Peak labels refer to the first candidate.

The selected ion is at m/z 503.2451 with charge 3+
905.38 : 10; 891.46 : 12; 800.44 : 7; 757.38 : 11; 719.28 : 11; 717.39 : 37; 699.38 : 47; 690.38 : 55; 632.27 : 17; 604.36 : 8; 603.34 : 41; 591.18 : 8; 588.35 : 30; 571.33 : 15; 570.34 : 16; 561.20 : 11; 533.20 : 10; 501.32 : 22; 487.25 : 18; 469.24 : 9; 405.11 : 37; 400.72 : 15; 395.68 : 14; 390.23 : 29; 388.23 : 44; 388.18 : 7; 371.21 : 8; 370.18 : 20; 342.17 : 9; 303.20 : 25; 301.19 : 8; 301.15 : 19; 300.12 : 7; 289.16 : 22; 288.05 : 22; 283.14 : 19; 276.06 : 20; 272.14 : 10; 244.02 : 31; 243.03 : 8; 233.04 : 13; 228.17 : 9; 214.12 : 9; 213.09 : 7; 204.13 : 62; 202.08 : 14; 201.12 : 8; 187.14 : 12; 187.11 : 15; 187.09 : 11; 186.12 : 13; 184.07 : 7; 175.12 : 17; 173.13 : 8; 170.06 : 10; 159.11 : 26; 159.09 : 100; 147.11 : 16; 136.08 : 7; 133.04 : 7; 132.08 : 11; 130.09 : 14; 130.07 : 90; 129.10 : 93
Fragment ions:
ion	m/z
y1	147.11
y2	204.13
y3	303.20
y4	390.23
y6	603.34
y7	690.38
b2	228.17
b5	632.27
b7	905.38
y1-H2O	129.10
y1-NH3	130.09
y2-H2O	186.12
y2-NH3	187.11
y5-NH3	487.25
internal-SVN-H2O	283.14
internal-SVN	301.15
internal-SVNS	388.18
internal-C[+57.0215]DE	405.11
internal-KC[+57.0215]DE	533.20
internal-C[+57.0215]DEW	591.18
imm(C(cam))	133.04
imm(W)	159.09
Top candidate: VKC[+57.0215]DEWSVNSVGK - high
Monoisotopic mass: 1506.7137 Da
Precursor mass error: -0.1 ppm
Explained intensity: 46%
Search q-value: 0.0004

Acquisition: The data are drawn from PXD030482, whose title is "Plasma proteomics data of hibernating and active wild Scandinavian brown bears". The sample derives from Ursus arctos arctos. Plasma proteomics of wild subadult Scandinavian brown bears sampled during hibernation (winter) and in the active state (summer). Paired winter and summer samples from the same bears allow identification of proteins linked to hibernation physiology. The peptides come from proteins digested with trypsin. Instrument: Q Exactive HF; fragmentation: HCD.